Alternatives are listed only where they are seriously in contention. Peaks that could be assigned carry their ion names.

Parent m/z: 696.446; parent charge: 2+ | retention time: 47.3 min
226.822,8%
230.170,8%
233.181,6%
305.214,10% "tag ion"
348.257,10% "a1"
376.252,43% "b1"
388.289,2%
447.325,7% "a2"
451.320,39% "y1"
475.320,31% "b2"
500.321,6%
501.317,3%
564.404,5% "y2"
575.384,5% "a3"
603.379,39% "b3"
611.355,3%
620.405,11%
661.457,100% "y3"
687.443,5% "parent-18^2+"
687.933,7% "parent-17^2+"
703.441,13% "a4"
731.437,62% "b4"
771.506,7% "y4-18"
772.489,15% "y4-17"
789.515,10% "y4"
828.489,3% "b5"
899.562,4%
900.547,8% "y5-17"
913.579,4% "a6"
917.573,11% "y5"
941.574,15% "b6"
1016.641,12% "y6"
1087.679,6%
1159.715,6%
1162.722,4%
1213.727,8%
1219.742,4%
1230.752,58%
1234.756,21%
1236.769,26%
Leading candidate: [+304.2071]-AVQQPIK[+304.2071]
Confidence: 0.99
Close rivals: none
Mods: a TMTpro tag on the N-terminus and a TMTpro tag on K7
Calculated mass: 1390.8793 Da
Share of listed intensity explained: 72%
Bond coverage: 6 of 6
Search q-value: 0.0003
Precursor neutral mass: 1390.877 Da

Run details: Protease used: trypsin. Instrument used: Orbitrap Fusion Lumos.